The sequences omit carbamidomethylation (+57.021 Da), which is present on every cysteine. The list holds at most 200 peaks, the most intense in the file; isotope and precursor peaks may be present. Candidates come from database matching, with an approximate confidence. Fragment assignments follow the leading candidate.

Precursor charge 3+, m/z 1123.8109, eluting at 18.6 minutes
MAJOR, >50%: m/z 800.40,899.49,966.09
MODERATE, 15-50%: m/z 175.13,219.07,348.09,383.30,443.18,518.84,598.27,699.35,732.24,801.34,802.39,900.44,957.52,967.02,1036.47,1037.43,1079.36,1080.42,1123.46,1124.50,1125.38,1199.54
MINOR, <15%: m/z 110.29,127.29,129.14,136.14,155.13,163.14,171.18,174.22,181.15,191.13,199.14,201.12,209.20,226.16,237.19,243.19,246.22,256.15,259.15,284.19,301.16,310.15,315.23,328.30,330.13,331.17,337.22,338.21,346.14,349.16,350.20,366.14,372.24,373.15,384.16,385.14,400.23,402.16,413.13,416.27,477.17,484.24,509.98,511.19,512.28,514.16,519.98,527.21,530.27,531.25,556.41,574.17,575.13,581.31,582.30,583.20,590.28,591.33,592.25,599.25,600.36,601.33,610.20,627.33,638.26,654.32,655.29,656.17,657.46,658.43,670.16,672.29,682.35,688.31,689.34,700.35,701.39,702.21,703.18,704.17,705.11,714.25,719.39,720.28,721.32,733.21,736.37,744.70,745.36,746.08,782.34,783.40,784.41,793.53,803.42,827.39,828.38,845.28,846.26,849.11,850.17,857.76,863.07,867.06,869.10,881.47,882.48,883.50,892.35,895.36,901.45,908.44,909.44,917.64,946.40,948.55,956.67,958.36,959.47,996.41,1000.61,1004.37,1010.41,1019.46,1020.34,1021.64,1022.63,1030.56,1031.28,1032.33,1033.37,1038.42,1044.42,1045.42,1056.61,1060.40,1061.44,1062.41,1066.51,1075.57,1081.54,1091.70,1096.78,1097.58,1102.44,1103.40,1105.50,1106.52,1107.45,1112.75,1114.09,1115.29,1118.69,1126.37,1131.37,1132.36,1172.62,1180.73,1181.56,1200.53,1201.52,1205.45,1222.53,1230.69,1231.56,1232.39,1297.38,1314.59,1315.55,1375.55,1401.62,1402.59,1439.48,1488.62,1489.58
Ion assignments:
175.13	y1 +R
246.22	y2 +A
383.30	y3 +H
511.19	y4 +Q
598.27	y5 +S
699.35	y6 +T
800.40	y7 +T
899.49	y8 +V
1036.47	y9 +H
518.84	y9++
1199.54	y10 +Y
600.36	y10++
1314.59	y11 +D
1401.62	y12 +S
1488.62	y13 +S
867.06	y15++ +ED
966.09	y17++ +PT
219.07	b2 +M[Oxidation]A
348.09	b3 +E
477.17	b4 +E
719.39	b6 +NK
909.44	b7 +W[Trp->Kynurenin]
1010.41	b8 +T
1439.48	b12
1021.64	y18-H2O++
330.13	b3-H2O
1107.45	b9-H2O
191.13	a2
136.14	Imm-Y
384.16	y3 iso1
599.25	y5 iso1
700.35	y6 iso1
801.34	y7 iso1
900.44	y8 iso1
1037.43	y9 iso1
1200.53	y10 iso1
1315.55	y11 iso1
1402.59	y12 iso1
1489.58	y13 iso1
Interpretation: M[Oxidation]AEENKW[Trp->Kynurenin]TDNAEPTEDSSDYHVTTSQHAR
Reliability: 90%
Other contenders: none
Molecular formula: C137H205N41O57S
Calculated mass: 3368.4124 Da
Precursor error: -0.4 ppm
Intensity explained: 40%
Backbone bonds with an ion: 21 of 28
Taxon: Escherichia coli
Neutral mass: 3368.411 Da
Order taken from the database: M1-A2, N5-K6, D9-E12, P13-T14, E15-D16

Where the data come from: This sample is of Escherichia coli origin. Conditions of this sample: material: cell pellet; medium: Mueller-Hinton II broth; time: overnight culture. Proteins were cut into peptides with trypsin. Peptides were fragmented with HCD and the spectra were recorded on Orbitrap Fusion Lumos. Fragment masses are of low resolution, good to about 0.5 m/z.